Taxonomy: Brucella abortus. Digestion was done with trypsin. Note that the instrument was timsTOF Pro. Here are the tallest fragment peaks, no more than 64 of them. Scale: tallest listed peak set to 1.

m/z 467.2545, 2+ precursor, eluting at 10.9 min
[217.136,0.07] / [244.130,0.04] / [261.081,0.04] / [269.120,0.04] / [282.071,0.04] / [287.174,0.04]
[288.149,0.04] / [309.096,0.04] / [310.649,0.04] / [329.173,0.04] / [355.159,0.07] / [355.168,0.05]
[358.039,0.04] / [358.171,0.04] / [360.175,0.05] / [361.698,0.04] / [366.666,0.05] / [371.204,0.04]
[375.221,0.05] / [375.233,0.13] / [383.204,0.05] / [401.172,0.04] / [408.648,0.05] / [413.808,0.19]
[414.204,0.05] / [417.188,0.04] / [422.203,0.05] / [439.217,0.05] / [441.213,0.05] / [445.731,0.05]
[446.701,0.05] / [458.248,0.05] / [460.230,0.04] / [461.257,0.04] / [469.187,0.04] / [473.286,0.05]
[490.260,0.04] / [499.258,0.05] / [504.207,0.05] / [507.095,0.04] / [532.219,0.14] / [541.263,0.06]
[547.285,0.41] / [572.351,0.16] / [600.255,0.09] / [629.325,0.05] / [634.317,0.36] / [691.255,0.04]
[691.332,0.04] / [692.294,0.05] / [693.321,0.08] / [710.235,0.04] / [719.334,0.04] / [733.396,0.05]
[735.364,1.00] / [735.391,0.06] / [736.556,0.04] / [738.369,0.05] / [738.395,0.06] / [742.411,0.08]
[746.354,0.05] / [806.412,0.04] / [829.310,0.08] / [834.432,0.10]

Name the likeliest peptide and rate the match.
- VVTSGDVTR (prob. 0.99)

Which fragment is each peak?
375.233 (y3), 458.248 (prec-H2O++), 490.260 (y4), 541.263 (b6-H2O), 547.285 (y5), 634.317 (y6), 735.364 (y7), 834.432 (y8)